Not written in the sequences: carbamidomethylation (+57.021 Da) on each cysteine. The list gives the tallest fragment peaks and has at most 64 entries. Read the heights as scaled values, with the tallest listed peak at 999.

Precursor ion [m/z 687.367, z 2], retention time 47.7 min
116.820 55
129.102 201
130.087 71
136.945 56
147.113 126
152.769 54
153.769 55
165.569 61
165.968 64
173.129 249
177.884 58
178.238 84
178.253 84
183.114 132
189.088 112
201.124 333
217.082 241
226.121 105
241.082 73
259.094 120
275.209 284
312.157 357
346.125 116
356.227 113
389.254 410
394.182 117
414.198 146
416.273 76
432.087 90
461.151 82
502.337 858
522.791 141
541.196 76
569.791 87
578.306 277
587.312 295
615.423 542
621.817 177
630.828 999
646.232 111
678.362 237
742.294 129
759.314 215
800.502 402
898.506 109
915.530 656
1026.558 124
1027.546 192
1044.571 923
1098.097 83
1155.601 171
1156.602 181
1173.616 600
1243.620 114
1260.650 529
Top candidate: LSEEDNAILNKK
Estimated confidence: 99%
Alternative assignments: none in contention
Mods: none | Elemental formula: C58H100N16O22 | Explained intensity: 88% | Backbone bonds with an ion: 10 of 11 | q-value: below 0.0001 | Source protein: Small ribosomal subunit protein eS8 (rps-8, P48156) | Organism: Caenorhabditis elegans | Precursor neutral mass: 1372.719 Da | Order not fixed by the main ion series: N6-A7
Interpreted peaks: 630.83 [y11++] | 1044.57 [y9+] | 502.34 [y4+] | 915.53 [y8+] | 1173.62 [y10+] | 615.42 [y5+] | 1260.65 [y11+] | 389.25 [y3+] | 800.50 [y7+] | 312.16 [b3-H2O+] | 201.12 [b2+] | 587.31 [y10++] | 275.21 [y2+] | 578.31 [y10-H2O++] | 173.13 [a2+] | 217.08 [internal-SE] | 678.36 [prec-H2O++] | 759.31 [b7+] | 129.10 [y1-H2O+] | 1027.55 [y9-NH3+] | 1156.60 [y10-H2O+ iso1] | 621.82 [y11-H2O++] | 1155.60 [y10-H2O+] | 414.20 [internal-DNAI] | 522.79 [y9++] | 183.11 [b2-H2O+] | 742.29 [b7-NH3+] | 147.11 [y1+] | 1026.56 [y9-H2O+] | 259.09 [internal-EE] | 346.13 [internal-SEE] | 1243.62 [y11-NH3+] | 189.09 [internal-SE-CO] | 898.51 [y8-NH3+] | 461.15 [internal-SEED] | 241.08 [internal-EE-H2O] | 130.09 [y1-NH3+]

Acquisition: Species: Caenorhabditis elegans. Conditions of this sample: material: whole body; genotype: wild type; treatment: Escherichia coli OP50 (control); time: 12 h post L4 (young adult); medium: peptone-free medium plates. The digestion used trypsin. Fragmentation by HCD; spectra measured on Orbitrap Fusion Lumos.